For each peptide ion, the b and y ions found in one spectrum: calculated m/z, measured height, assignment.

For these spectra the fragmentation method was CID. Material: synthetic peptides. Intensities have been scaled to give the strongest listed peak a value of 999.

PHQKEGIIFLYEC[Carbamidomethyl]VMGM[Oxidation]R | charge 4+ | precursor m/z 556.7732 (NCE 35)
175.119 20 y1
182.092 2 b3++
190.092 2 y3++
207.443 30 b5+++
226.450 6 b6+++
235.119 26 b2
246.140 7 b4++
255.612 128 y4++
264.145 1 b7+++
305.146 67 y5++
322.154 28 y2
339.172 7 b6++
363.178 7 b3
379.176 543 y3
385.161 146 y6++
388.557 10 b10+++
395.714 8 b7++
442.912 60 b11+++
449.683 49 y7++
452.256 22 b8++
485.926 313 b12+++
510.216 999 y4
525.790 40 b9++
531.214 59 y8++
539.269 541 b13+++
572.292 88 b14+++
582.332 255 b10++
587.756 11 y9++
609.285 260 y5
615.972 146 b15+++
620.315 11 b5
621.305 11 y15+++
634.980 14 b16+++
661.291 111 y10++
663.864 183 b11++
663.991 183 y16+++
677.337 8 b6
683.991 58 b17+++
709.678 12 y17+++
717.833 150 y11++
728.385 446 b12++
769.315 129 y6
774.375 6 y12++
790.421 10 b7
802.885 9 y13++
808.401 616 b13++
857.935 780 b14++
867.407 7 y14++
898.358 13 y7
903.505 5 b8
923.455 5 b15++
931.454 1 y15++
951.966 3 b16++
995.483 1 y16++
1050.573 2 b9
1061.421 1 y8
1064.013 1 y17++
1163.657 1 b10

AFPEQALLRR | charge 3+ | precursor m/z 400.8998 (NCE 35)
166.114 1 y2++
175.119 1 y1
219.113 139 b2
222.656 1 y3++
279.198 1 y4++
316.166 1 b3
331.220 1 y2
378.746 4 y6++
443.267 5 y7++
444.304 1 y3
445.208 1 b4
491.793 999 y8++
513.790 1 b9++
557.388 1 y4
565.327 3 y9++
573.267 1 b5
628.425 1 y5
644.304 1 b6
870.472 1 b8

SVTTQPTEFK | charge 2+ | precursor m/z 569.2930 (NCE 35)
187.108 136 b2
288.155 108 b3
294.181 129 y2
311.166 1 y5++
375.195 23 y6++
389.203 43 b4
423.224 32 y3
425.719 11 y7++
476.243 826 y8++
517.262 297 b5
524.271 24 y4
525.777 17 y9++
614.314 8 b6
621.324 999 y5
715.362 22 b7
749.383 245 y6
844.405 91 b8
850.430 232 y7
951.478 728 y8
991.473 36 b9
1050.547 1 y9

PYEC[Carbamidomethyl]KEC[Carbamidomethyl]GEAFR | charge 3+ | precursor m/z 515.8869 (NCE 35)
175.119 19 y1
261.123 120 b2
290.148 12 y5++
322.187 26 y2
339.649 4 b5++
370.163 23 y6++
390.166 70 b3
393.224 97 y3
404.171 36 b6++
434.685 6 y7++
484.186 50 b7++
498.732 66 y8++
522.267 28 y4
550.197 27 b4
579.289 558 y5
612.737 12 b10++
643.269 773 y10++
678.292 27 b5
724.800 999 y11++
739.319 135 y6
807.334 6 b6
868.362 78 y7
967.365 1 b7
996.457 18 y8
1024.386 1 b8
1153.429 1 b9
1156.487 5 y9
1224.466 1 b10
1285.530 1 y10

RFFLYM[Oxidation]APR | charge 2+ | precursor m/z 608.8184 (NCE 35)
175.119 31 y1
272.172 168 y2
282.668 4 b4++
304.177 55 b2
327.157 157 y5++
343.209 133 y3
364.200 36 b5++
383.699 13 y6++
437.718 82 b6++
451.245 95 b3
457.234 13 y7++
473.236 62 b7++
490.244 77 y4
521.763 23 b8++
564.329 273 b4
653.308 154 y5
727.393 397 b5
766.392 219 y6
874.428 406 b6
913.460 307 y7
945.465 999 b7
1042.518 147 b8
1060.528 995 y8

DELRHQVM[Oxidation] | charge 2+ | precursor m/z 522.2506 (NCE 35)
166.053 175 y1
245.077 87 b2
265.122 213 y2
326.164 9 b5++
343.674 13 y5++
358.161 21 b3
390.193 852 b6++
393.180 65 y3
400.216 458 y6++
439.728 999 b7++
464.737 432 y7++
514.262 293 b4
530.239 76 y4
651.321 321 b5
686.340 142 y5
779.379 375 b6
799.424 78 y6
878.448 381 b7
928.467 1 y7

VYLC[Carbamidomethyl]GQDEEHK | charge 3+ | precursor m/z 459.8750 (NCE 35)
142.589 1 y2++
147.113 2 y1
207.111 1 y3++
263.139 128 b2
271.632 2 y4++
284.172 4 y2
329.146 2 y5++
376.223 13 b3
393.175 2 y6++
413.214 3 y3
421.686 24 y7++
501.701 140 y8++
536.254 4 b4
542.257 6 y4
558.243 999 y9++
593.275 2 b5
616.256 5 b10++
639.775 203 y10++
657.284 7 y5
721.334 1 b6
785.342 1 y6
836.361 2 b7
842.364 17 y7
965.403 1 b8
1002.395 2 y8
1094.446 1 b9
1115.479 1 y9